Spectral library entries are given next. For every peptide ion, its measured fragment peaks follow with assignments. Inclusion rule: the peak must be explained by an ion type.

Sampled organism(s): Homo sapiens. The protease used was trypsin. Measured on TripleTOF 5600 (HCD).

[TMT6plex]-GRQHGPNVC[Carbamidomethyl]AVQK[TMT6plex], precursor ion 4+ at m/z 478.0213
110.071; 1854 <Imm-H> / 133.043; 1388 <Imm-C(cam)> / 230.170; 4912 <cleaved tag> / 311.173; 759 <internal PNV> / 354.707; 607 <b(4)++> / 376.277; 4739 <y(1)> / 383.219; 1661 <b(5)++> / 480.258; 977 <b(7)-NH3++> / 487.311; 2437 <y(2)-NH3> / 488.768; 10000 <b(7)++>
504.335; 4568 <y(2)> / 538.303; 1870 <b(8)++> / 572.814; 4824 <y(8)++> / 603.403; 1515 <y(3)> / 618.320; 1403 <b(9)++>
Match probability: 99%

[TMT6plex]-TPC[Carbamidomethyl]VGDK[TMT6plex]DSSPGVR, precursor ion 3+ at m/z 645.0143
155.081; 752 <internal PG> / 158.092; 896 <y(1)-NH3> / 175.119; 3816 <y(1)> / 230.097; 801 <internal PC[Carbamidomethyl]-CO> / 230.171; 10000 <cleaved tag> / 258.091; 1495 <internal PC[Carbamidomethyl]> / 303.224; 3104 <a(1)> / 331.219; 3707 <b(1)> / 411.237; 1598 <y(4)-NH3> / 428.263; 1314 <y(4)>
515.297; 641 <y(5)> / 537.812; 1370 <y(8)++> / 560.315; 549 <a(3)> / 588.305; 1058 <b(3)> / 602.329; 4826 <y(6)> / 666.360; 1038 <b(8)++> / 717.365; 638 <y(7)> / 744.396; 705 <b(5)> / 753.393; 1100 <b(10)++> / 801.914; 1937 <b(11)++>
859.425; 806 <b(6)>
Match probability: 99%

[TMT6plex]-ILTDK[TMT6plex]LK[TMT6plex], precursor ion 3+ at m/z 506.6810
230.170; 10000 <cleaved tag> / 315.260; 2245 <a(1)> / 343.255; 2747 <b(1)> / 376.277; 2759 <y(1)> / 423.814; 2672 <y(3)++> / 456.338; 1272 <b(2)> / 489.361; 1146 <y(2)> / 531.851; 951 <y(5)++> / 588.394; 2302 <y(6)++> / 672.415; 2610 <b(4)>
Match probability: 99%

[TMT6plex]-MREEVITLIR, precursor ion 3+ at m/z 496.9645
158.093; 2064 <y(1)-NH3> / 175.119; 10000 <y(1)> / 230.171; 7513 <cleaved tag> / 259.160; 1160 <b(2)++> / 271.177; 1744 <y(2)-NH3> / 388.204; 3963 <b(4)++> / 401.286; 1768 <y(3)> / 437.738; 1337 <b(5)++> / 494.281; 2253 <b(6)++> / 502.336; 4516 <y(4)>
535.800; 2410 <b(7)-H2O++> / 544.804; 2566 <b(7)++> / 601.340; 1350 <b(8)++> / 615.420; 3249 <y(5)> / 629.330; 2458 <b(3)-NH3> / 714.489; 1285 <y(6)> / 758.371; 3559 <b(4)-NH3> / 857.439; 1220 <b(5)-NH3>
Match probability: 99%

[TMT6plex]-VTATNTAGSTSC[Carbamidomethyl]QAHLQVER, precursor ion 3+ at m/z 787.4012
110.071; 5093 <Imm-H> / 133.042; 1414 <Imm-C(cam)> / 175.119; 5449 <y(1)> / 230.170; 7598 <cleaved tag> / 242.150; 1456 <internal LQ> / 251.150; 1752 <internal HL> / 301.244; 3127 <a(1)> / 304.162; 1348 <y(2)> / 322.188; 1456 <internal AHL> / 329.238; 4844 <b(1)>
391.223; 1427 <y(6)++> / 403.232; 1339 <y(3)> / 430.287; 4985 <b(2)> / 501.324; 6626 <b(3)> / 513.281; 1375 <y(4)-H2O> / 531.289; 3298 <y(4)> / 584.361; 3003 <b(4)-H2O> / 602.372; 8379 <b(4)> / 644.374; 4836 <y(5)> / 716.417; 10000 <b(5)>
781.434; 5435 <y(6)> / 799.457; 1604 <b(6)-H2O> / 817.463; 3555 <b(6)> / 852.470; 3579 <y(7)> / 888.497; 2520 <b(7)> / 945.518; 1901 <b(8)> / 980.526; 2048 <y(8)> / 1032.557; 1605 <b(9)> / 1140.563; 1534 <y(9)> / 1227.591; 2612 <y(10)>
1472.688; 1305 <y(13)>
Match probability: 99%